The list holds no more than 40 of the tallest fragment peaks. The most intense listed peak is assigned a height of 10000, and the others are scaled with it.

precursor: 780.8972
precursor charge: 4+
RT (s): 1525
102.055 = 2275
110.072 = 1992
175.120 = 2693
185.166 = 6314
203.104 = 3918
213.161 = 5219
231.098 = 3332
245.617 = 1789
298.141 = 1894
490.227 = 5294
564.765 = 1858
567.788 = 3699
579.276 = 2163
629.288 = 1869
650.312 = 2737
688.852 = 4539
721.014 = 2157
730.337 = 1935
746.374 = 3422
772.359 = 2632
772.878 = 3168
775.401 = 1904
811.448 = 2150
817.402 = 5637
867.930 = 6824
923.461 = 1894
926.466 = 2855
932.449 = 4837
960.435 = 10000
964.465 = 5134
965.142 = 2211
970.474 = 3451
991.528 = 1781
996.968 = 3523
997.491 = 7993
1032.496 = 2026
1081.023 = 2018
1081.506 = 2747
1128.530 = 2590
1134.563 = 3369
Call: IVVAYDKTGKPITTHDLEVDGAM(+15.99)AAWM(+15.99)R
Probability correct: 0.60
Could also be: anything else [0.40]
Observed mass: 3119.560 Da
Peaks accounted for:
* 175.12 = y1
* 579.28 = y4
* 650.31 = y5
* 213.16 = b2
* 991.53 = b18²⁺
* 775.40 = b22³⁺
* 490.23 = y3-H2O
* 185.17 = a2
* 102.06 = imm(E)
* 110.07 = imm(H)

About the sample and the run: The sample was obtained from Acididesulfobacillus acetoxydans. Conditions of this sample: strain: DSM 29876; material: cells; medium: anoxic basal medium with glycerol and yeast extract; time: mid-exponential phase; treatment: nitrate as electron acceptor (20 mM nitrate). Digestion: trypsin. Measured on Orbitrap Exploris 480 (HCD).